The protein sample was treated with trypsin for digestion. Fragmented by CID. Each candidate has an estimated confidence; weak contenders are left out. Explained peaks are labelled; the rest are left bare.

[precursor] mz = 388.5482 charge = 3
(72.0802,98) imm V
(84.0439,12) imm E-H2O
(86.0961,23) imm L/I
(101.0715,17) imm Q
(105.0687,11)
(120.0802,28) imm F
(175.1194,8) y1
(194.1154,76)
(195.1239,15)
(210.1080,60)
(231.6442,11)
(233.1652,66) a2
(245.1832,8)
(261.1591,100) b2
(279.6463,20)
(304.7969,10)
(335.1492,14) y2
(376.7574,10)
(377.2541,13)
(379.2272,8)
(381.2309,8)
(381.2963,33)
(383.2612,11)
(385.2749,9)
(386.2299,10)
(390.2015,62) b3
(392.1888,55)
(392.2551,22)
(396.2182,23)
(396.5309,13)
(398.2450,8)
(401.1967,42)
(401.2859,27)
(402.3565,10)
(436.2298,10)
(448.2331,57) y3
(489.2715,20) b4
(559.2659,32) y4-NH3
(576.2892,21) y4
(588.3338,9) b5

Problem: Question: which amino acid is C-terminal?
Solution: R, arginine.

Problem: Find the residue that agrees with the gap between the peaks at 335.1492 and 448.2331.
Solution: Spacing 113.0839 -> leucine or isoleucine (L/I), residue mass 113.0841.

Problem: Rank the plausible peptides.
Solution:
- FLEVVQLC(cam)R	near certain, 99%

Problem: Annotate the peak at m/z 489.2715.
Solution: The signal at m/z 489.2715 is annotated b4: the first 4 residues (FLEV), charge 1+.

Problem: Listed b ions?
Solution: b2, b3, b4 and b5.